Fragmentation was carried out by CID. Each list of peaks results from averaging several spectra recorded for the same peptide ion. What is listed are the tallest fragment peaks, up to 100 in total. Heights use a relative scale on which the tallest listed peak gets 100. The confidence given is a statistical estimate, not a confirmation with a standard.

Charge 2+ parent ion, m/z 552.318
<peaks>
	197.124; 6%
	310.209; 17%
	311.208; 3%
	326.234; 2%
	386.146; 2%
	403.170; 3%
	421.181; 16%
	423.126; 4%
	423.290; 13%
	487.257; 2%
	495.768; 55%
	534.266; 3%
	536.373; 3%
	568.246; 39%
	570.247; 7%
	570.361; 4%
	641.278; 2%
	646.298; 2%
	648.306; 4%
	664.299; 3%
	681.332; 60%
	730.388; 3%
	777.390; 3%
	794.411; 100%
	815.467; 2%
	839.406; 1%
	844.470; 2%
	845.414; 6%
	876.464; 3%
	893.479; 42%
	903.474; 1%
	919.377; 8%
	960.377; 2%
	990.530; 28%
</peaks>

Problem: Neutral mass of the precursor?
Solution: The m/z less the proton mass (1.00728), all multiplied by 2, is 1102.621 Da.

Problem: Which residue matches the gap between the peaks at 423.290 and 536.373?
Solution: The peaks are 113.083 apart, matching leucine or isoleucine (L/I) with residue mass 113.084.

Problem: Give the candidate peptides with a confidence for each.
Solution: IPVLIFC[Carbamidomethyl]NK [99%]

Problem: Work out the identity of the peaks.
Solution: 197.124 internal PV, 310.209 b3, 311.208 b3 M+1, 326.234 internal VLI, 403.170 y3-H2O, 421.181 y3, 423.290 b4, 487.257 y8-NH3++, 495.768 y8++, 534.266 internal LIFC[Carbamidomethyl], 536.373 b5, 568.246 y4, 570.361 internal PVLIF, 664.299 y5-NH3, 681.332 y5, 730.388 internal PVLIFC[Carbamidomethyl], 777.390 y6-NH3, 794.411 y6, 893.479 y7, 990.530 y8

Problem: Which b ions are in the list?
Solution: b3, b4 and b5.